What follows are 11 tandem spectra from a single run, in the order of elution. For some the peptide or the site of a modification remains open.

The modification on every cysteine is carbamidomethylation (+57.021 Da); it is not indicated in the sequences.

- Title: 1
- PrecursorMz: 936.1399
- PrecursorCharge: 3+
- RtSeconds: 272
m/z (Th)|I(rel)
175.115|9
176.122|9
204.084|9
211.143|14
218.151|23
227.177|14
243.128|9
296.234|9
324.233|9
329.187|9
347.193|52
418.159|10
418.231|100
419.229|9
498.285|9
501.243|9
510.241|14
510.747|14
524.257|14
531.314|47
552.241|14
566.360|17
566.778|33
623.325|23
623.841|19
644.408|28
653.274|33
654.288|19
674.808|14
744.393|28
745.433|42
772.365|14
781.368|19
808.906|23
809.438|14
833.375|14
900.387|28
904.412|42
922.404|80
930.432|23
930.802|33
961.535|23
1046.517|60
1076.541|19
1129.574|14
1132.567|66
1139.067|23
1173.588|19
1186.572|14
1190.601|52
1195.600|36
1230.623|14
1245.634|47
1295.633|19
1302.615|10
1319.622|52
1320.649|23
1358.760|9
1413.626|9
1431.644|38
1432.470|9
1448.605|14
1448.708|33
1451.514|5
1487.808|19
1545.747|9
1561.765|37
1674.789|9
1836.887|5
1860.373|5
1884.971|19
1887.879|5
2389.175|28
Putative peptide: DAHVETPTAPIILEENDSETLIAEAK, probability 99%
Assigned peaks:
211.143,int. PI
218.151,y2
227.177,int. II
329.187,y3-18
347.193,y3
418.231,y4
501.243,b10-18^2
510.241,b10^2
510.747,b10^2 iso1
531.314,y5
552.241,b5
566.778,b11^2
623.325,b12^2
644.408,y6
744.393,b14^2
745.433,y7
772.365,y14-18^2
781.368,y14^2
808.906,b15^2
833.375,b8-18
904.412,b9-18
961.535,y9
1076.541,y10
1132.567,b11
1186.572,b22-17^2
1190.601,y11
1230.623,b23^2
1245.634,b12
1302.615,y12-17
1319.622,y12
1431.644,y13-17
1561.765,y14
1884.971,y17
2389.175,b22

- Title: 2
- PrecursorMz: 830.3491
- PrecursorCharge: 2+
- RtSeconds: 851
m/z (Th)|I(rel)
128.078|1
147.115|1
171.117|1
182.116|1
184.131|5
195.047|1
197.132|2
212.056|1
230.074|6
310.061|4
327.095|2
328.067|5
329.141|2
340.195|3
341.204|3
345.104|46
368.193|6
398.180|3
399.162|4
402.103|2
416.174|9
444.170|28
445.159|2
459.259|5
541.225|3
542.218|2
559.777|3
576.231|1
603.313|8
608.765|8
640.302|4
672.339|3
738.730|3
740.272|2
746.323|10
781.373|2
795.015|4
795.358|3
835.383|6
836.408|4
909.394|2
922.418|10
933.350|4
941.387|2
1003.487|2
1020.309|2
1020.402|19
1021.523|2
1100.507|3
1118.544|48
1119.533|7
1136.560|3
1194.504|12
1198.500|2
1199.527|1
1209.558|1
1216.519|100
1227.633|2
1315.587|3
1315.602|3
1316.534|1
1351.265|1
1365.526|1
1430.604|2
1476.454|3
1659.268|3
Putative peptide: DNDVPVSYS[+79.9663]GSGGPTK, probability 85%; alternatively DNDVPVS[+79.9663]YSGSGGPTK, probability 10%
Assigned peaks, taking the likeliest candidate:
147.115,y1
230.074,b2
327.095,b3-18
345.104,b3
416.174,a4
444.170,b4
459.259,y5
541.225,b5
559.777,y12-98^2
603.313,y7
608.765,y12^2
640.302,b6
672.339,y8-98
781.373,precursor-98^2
835.383,y9-98
922.418,y10-98
1020.402,y10
1118.544,y12-98
1198.500,y12-18
1216.519,y12
1315.587,y13
1430.604,y14

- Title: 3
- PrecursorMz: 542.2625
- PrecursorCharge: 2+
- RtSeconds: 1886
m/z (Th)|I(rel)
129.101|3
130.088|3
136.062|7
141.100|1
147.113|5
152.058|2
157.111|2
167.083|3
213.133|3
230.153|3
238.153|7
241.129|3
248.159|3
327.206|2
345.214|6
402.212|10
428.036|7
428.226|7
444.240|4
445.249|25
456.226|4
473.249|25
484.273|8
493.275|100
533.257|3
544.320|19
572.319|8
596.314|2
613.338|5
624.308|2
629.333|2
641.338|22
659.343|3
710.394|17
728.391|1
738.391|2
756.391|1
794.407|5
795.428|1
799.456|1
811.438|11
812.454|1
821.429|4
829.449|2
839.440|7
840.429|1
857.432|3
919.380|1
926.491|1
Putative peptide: RTSGAVS[+79.9663]PTK, probability 99%
Assigned peaks:
129.101,y1-18
130.088,y1-17
147.113,y1
230.153,y2-18
241.129,b2-17
248.159,y2
327.206,y3-18
345.214,y3
402.212,b4
456.226,b5-17
473.249,b5
493.275,precursor-98^2
533.257,precursor-18^2
544.320,a6
572.319,b6
641.338,b7-98
728.391,y8-98
738.391,b8-98
829.449,y9-98
839.440,b9-98

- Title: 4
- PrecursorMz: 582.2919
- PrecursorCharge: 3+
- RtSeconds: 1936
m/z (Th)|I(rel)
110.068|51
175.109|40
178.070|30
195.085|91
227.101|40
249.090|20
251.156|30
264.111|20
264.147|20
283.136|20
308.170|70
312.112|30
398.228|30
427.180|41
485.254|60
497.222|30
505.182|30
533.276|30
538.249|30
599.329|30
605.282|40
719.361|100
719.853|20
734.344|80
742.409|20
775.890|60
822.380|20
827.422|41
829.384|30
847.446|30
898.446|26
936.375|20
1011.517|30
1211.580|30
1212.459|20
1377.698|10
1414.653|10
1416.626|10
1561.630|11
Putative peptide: GHIPEAEIANDLSHNK, probability 90%
Assigned peaks:
195.085,b2
227.101,int. PE
308.170,b3
427.180,int. PEAE
485.254,y4
719.361,y13^2
734.344,b7
775.890,y14^2
847.446,b8
898.446,y8
1011.517,y9
1211.580,y11

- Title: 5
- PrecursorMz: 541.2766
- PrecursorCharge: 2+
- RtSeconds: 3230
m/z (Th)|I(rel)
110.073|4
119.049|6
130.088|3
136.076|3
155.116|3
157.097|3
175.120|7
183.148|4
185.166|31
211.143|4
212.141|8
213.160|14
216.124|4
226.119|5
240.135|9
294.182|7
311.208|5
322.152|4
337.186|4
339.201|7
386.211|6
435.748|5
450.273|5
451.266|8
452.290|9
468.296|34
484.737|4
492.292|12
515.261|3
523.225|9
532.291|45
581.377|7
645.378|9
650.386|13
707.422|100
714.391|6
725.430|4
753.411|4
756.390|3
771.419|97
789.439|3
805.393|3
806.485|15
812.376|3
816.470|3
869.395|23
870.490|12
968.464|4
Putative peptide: LVGS[+79.9663]LPIM[+15.9949]R, probability 99%
Assigned peaks:
157.097,int. VG
175.120,y1
183.148,int. LP-28
185.166,a2
211.143,int. LP
213.160,b2
322.152,y2
339.201,b4-98
386.211,y7-98^2
435.748,y8-98^2
452.290,b5-98
468.296,y4-64
484.737,y8^2
492.292,precursor-98^2
515.261,y4-17
532.291,y4
581.377,y5-64
645.378,y5
714.391,y6-98
771.419,y7-98
805.393,y7-64
812.376,y6
869.395,y7
870.490,y8-98
968.464,y8

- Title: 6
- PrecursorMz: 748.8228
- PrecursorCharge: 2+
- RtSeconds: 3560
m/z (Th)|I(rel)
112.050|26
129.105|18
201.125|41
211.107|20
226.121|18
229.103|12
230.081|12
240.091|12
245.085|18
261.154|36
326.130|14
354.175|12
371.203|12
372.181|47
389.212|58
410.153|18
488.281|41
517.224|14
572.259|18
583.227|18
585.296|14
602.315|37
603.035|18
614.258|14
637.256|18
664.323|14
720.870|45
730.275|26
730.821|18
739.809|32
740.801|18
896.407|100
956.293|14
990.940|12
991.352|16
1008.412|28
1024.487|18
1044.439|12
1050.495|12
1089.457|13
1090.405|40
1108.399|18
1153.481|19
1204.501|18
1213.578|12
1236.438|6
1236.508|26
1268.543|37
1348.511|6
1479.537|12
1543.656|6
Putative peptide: EVDEQM[+15.9949]M[+15.9949]NVQNK, probability 99%
Assigned peaks:
201.125,a2
211.107,b2-18
261.154,y2
326.130,b3-18
371.203,y3-18
372.181,y3-17
389.212,y3
488.281,y4
583.227,b5-18
585.296,y5-17
602.315,y5
730.275,b6-18
739.809,precursor-18^2
896.407,y7
991.352,b8-18
1090.405,b9-18
1153.481,y9
1236.508,b10
1268.543,y10

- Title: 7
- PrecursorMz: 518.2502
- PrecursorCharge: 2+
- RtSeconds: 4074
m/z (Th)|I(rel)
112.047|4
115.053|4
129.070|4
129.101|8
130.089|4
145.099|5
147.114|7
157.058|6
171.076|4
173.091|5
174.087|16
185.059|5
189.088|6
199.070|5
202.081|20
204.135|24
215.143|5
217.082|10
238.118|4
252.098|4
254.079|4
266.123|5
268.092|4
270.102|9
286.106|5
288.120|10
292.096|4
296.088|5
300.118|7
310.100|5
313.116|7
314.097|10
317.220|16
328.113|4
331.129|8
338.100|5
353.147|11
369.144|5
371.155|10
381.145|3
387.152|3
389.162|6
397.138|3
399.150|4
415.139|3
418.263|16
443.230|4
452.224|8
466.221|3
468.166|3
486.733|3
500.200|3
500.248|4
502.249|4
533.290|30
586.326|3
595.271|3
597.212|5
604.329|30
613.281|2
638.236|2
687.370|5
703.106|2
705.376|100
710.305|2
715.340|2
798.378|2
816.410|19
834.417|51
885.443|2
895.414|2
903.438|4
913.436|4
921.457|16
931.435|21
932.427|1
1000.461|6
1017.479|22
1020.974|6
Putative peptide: NSETADTLGK, probability 99%
Assigned peaks:
129.101,y1-18
145.099,int. TA-28
147.114,y1
173.091,int. TA
174.087,a2
185.059,b2-17
189.088,int. SE-28
199.070,int. SE-18
202.081,b2
204.135,y2
217.082,int. SE
288.120,int. TAD
313.116,b3-18
314.097,b3-17
317.220,y3
331.129,b3
415.139,b4-17
418.263,y4
452.224,y9-18^2
533.290,y5
586.326,y6-18
604.329,y6
687.370,y7-18
705.376,y7
816.410,y8-18
834.417,y8
903.438,y9-18
921.457,y9

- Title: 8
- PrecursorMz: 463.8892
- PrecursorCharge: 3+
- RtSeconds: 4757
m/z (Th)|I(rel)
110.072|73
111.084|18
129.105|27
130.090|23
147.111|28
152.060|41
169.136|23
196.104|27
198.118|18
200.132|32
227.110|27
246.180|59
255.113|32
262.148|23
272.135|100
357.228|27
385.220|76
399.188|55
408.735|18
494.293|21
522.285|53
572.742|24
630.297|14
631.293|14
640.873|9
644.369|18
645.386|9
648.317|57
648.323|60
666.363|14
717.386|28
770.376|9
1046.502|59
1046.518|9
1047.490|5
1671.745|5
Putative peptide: RDLHGS[+79.9663]PVSDVK, probability 98%
Assigned peaks:
110.072,imm H
147.111,y1
246.180,y2
255.113,b2-17
272.135,b2
357.228,a3
385.220,b3
399.188,int. PVSD
522.285,b4
572.742,b10^2
644.369,y6
648.323,b6-98
1046.502,b10-98

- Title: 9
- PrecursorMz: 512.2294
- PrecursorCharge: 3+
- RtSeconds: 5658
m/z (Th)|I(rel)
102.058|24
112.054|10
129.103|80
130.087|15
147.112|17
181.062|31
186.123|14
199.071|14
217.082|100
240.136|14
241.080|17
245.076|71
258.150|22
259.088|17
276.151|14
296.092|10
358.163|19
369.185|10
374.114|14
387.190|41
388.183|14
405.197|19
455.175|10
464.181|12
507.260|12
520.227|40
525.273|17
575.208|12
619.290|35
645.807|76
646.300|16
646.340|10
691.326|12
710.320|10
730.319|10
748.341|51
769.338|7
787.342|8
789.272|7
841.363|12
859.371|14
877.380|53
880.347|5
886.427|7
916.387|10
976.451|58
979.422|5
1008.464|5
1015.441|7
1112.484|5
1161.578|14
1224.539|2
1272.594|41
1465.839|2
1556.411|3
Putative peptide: DEEGKVEEVDEEK, probability 99%
Assigned peaks:
129.103,y1-18
130.087,y1-17
147.112,y1
186.123,int. GK
217.082,a2
245.076,b2
258.150,y2-18
276.151,y2
358.163,int. VEE
374.114,b3
387.190,y3-18
405.197,y3
520.227,y4
619.290,y5
645.807,y11^2
710.320,y12^2
730.319,y6-18
748.341,y6
769.338,b7-18
787.342,b7
859.371,y7-18
877.380,y7
916.387,b8
976.451,y8
1015.441,b9
1112.484,b10-18
1161.578,y10
1272.594,y11-18

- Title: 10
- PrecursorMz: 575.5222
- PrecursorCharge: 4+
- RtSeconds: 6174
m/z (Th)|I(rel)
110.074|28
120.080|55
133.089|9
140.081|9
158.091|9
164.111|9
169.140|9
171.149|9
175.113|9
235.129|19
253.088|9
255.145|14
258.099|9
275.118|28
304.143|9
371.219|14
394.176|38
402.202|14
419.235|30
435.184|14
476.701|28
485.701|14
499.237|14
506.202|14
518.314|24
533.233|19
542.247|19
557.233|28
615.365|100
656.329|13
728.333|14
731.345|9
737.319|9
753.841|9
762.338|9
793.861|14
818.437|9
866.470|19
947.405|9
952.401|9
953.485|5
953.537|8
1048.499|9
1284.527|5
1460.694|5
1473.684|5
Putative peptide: HHHPSSDATLFSS[+79.9663]SLPVFPR, probability 30%; alternatively HHHPSSDATLFSSS[+79.9663]LPVFPR, probability 25%; alternatively HHHPSSDATLFS[+79.9663]SSLPVFPR, probability 25%
Assigned peaks, taking the likeliest candidate:
110.074,imm H
120.080,imm F
158.091,y1-17
255.145,y2-17
394.176,b3-18
419.235,y3
435.184,b8^2
476.701,b9-18^2
485.701,b9^2
518.314,y4
533.233,b10-18^2
542.247,b10^2
615.365,y5
656.329,y11-18^2
737.319,b14-98^2
793.861,b15-98^2
952.401,b9-18

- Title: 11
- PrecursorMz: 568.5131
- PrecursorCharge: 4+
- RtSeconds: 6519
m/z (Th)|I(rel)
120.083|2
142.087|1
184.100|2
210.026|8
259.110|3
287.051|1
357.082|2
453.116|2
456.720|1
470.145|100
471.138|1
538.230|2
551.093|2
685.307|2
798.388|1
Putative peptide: RDHEFINCVQEGSGETHQK, probability 60%
Assigned peaks:
120.083,imm F
456.720,b7^2
538.230,b4
685.307,b5
798.388,b6

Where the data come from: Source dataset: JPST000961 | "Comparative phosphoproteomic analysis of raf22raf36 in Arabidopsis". Organism of origin: Arabidopsis thaliana. Digestion protease: trypsin. The peptides were measured on TripleTOF 5600.